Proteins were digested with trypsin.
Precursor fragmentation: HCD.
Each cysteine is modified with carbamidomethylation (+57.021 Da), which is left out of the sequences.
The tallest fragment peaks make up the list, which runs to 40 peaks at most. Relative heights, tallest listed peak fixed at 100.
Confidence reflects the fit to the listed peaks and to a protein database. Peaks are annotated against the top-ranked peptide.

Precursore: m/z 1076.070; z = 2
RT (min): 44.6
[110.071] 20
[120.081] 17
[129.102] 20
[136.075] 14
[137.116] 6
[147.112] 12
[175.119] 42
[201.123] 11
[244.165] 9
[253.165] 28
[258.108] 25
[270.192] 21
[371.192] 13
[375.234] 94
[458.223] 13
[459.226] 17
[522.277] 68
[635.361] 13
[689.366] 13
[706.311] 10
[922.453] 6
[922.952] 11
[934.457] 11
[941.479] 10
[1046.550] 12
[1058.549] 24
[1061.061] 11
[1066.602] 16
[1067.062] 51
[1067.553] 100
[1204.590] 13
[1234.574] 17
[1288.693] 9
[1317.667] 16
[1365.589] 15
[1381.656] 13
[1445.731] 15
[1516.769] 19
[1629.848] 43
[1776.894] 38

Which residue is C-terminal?
Arginine, R.

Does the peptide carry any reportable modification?
No modifications to list.

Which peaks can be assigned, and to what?
H immonium (110.071), y1 (175.119), int LS (201.123), b2-NH3 (253.165), b2 (270.192), y3 (375.234), b4 (522.277), b5 (635.361), y9 (934.457), y18 2+ (941.479), parent-H2O 2+ (1067.062), parent-NH3 2+ (1067.553), y12 (1204.590), y13 (1317.667), y14 (1445.731), y15 (1516.769), y16 (1629.848), b17 (1776.894)

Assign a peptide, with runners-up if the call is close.
LRHDLAQLQAAASSAQDLSR [confident, 99%]